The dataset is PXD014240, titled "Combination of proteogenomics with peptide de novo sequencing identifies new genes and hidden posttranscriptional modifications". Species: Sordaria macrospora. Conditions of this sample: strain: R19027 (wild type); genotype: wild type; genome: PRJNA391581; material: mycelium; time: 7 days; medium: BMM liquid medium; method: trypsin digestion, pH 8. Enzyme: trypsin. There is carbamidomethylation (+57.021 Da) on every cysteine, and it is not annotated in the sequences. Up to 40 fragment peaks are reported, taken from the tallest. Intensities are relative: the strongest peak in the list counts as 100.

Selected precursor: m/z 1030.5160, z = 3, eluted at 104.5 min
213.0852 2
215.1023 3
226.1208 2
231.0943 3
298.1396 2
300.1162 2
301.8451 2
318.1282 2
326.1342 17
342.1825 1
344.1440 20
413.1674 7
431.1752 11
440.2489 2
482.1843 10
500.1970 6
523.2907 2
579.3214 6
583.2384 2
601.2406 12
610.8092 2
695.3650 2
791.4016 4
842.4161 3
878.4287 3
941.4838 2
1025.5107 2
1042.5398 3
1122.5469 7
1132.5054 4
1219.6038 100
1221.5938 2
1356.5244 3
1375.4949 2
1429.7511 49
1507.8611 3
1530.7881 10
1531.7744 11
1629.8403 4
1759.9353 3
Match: [+42.0106]-ATESSTPATVATTAEVTPLPPFSPDLYQR - 90%
Mods: acetylation on the N-terminus | Molecular formula: C137H213N33O48 | Theoretical neutral mass: 3088.5241 Da | Matched intensity: 82% | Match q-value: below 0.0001 | Protein match: Probable cytosolic iron-sulfur protein assembly protein 1 (CIA1, A0A8S8ZK67) | Position in protein: 2-30 | Protein's organism: Sordaria macrospora
Assignments:
* 579.32 = y4
* 791.40 = y6
* 878.43 = y7
* 1025.51 = y8
* 1122.55 = y9
* 1219.60 = y10
* 1429.75 = y12
* 1530.79 = y13
* 1629.84 = y14
* 215.10 = b2
* 344.14 = b3
* 431.18 = b4
* 326.13 = b3-18
* 413.17 = b4-18
* 500.20 = b5-18
* 601.24 = b6-18
* 213.09 = int(PD)
* 231.09 = int(TE)
* 300.12 = int(SPD)
* 318.13 = int(TES)
* 342.18 = int(PPF)
* 440.25 = int(PATVA)